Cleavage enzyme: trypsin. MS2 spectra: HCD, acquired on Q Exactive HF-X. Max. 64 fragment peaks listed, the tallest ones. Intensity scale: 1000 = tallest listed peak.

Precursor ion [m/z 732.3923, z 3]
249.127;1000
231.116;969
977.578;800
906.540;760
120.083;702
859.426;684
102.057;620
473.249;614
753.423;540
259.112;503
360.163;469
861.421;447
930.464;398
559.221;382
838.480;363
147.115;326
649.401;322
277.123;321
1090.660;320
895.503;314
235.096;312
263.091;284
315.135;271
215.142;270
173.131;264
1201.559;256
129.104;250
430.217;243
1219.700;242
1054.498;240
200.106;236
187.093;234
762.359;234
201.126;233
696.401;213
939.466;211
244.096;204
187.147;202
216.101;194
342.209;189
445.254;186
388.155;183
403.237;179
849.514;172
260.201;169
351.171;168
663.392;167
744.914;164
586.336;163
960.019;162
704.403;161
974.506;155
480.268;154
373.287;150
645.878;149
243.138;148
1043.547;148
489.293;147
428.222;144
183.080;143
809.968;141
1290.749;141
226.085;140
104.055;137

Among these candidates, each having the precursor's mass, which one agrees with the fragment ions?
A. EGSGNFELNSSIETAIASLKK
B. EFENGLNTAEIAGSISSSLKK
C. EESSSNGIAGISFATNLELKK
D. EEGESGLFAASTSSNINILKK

The answer is B, EFENGLNTAEIAGSISSSLKK. b and y ions matched: 1 for A, 16 for B, 3 for C and 1 for D.

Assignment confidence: 99%
Annotation:
* 102.057 = a1
* 120.083 = imm. F
* 129.104 = y1-H2O
* 147.115 = y1
* 173.131 = SI-CO internal
* 201.126 = SI internal
* 215.142 = EI-CO internal
* 216.101 = NT internal
* 226.085 = EN-H2O internal
* 243.138 = EI internal
* 244.096 = EN internal
* 249.127 = a2
* 259.112 = b2-H2O
* 277.123 = b2
* 388.155 = b3-H2O
* 489.293 = y10++
* 559.221 = b5-H2O
* 645.878 = y13++
* 649.401 = y6
* 696.401 = y14++
* 744.914 = y15-NH3++
* 753.423 = y15++
* 809.968 = y16++
* 838.480 = y17++
* 849.514 = y8
* 895.503 = y18++
* 906.540 = y9
* 960.019 = y19++
* 977.578 = y10
* 1090.660 = y11
* 1201.559 = b11-NH3
* 1219.700 = y12
* 1290.749 = y13